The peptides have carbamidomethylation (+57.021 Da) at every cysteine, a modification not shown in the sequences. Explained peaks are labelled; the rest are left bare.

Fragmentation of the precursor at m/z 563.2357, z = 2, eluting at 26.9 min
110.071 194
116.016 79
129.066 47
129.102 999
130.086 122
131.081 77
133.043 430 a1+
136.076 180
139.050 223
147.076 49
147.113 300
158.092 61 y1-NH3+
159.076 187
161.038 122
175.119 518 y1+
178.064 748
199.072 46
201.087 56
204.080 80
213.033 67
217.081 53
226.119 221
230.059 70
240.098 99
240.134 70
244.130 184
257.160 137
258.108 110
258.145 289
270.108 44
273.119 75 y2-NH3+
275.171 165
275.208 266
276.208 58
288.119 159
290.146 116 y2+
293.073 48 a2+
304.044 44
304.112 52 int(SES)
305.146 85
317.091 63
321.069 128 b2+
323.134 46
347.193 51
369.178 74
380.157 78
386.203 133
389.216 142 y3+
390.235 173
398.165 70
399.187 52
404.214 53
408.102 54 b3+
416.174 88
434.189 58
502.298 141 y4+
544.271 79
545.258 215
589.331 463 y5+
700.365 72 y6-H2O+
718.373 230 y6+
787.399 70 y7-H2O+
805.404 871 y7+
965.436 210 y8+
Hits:
- CCSESLVDR (prob. 99%)
Modified residues: only the fixed ones; Chemical formula: C42H72N14O18S2; Calculated monoisotopic mass: 1124.4590 Da; Error: -2.0 ppm; Share of listed intensity explained: 35%; Bonds covered: 8 of 8; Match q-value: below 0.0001; Protein match: Albumin (ALB, P49065); Precursor neutral mass: 1124.457 Da; Order not fixed by the main ion series: none

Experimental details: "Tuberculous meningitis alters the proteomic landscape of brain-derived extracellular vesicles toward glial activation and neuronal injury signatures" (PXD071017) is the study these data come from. The sample analysed here came from Oryctolagus cuniculus. Digested with trypsin. Run on Orbitrap Exploris 240.